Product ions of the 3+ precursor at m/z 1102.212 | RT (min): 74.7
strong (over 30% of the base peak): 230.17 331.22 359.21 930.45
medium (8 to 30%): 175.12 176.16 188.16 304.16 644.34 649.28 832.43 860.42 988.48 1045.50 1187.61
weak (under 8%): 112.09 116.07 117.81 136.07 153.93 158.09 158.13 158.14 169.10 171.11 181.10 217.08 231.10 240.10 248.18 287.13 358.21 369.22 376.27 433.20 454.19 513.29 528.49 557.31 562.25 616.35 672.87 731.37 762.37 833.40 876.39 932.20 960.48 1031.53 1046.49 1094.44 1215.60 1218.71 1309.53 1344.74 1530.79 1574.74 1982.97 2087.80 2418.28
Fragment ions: y1+ +R 175.12, y2+ +E 304.16, y3+ +E 433.20, y4+ +E 562.25, y5+ +S 649.28, y6+ +L 762.37, y7+ +A 833.40, y8+ +P 930.45, y10+ +GK(tmt) 1344.74, y10++ 672.87, y12+ +GE 1530.79, b1+ +(tmt)-E 359.21, b3+ +PT 557.31, b4+ +S 644.34, b5+ +S 731.37, b6+ +E 860.42, b7+ +Q 988.48, b8+ +G 1045.50, b10+ +GL 1215.60, y1-NH3+ 158.09, y2-NH3+ 287.13, a1+ 331.22, a4+ 616.35, a6+ 832.43, a7+ 960.48, a10+ 1187.61, int(PA) 169.10, int(GL) 171.11, int(SE) 217.08, immonium R-NH3 112.09, cleaved tag 230.17
Ranked matches:
#1 (tmt)-EPTSSEQGGLEGSGSAAGEGK(tmt)PALSEEER, high
Mods: a TMT 6/10/11-plex tag on the N-terminus and a TMT 6/10/11-plex tag on K21 | Elemental formula: C130[13C]8H224N36[15N]2O55 | Cleavages seen: 18 of 28 | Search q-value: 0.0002 | Species: Homo sapiens | Order not shown by the fragments: P2-T3, G9-L10, E11-A17, G18-E19, G20-K21

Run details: The sample is from Homo sapiens. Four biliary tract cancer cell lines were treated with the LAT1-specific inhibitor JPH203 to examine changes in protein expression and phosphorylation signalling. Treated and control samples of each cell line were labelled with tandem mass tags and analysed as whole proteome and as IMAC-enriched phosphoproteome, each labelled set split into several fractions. Sample details: strain: KKU-100; material: biliary tract cancer cells; extract: whole proteome. The proteins underwent trypsin digestion. MS/MS acquired on Q Exactive.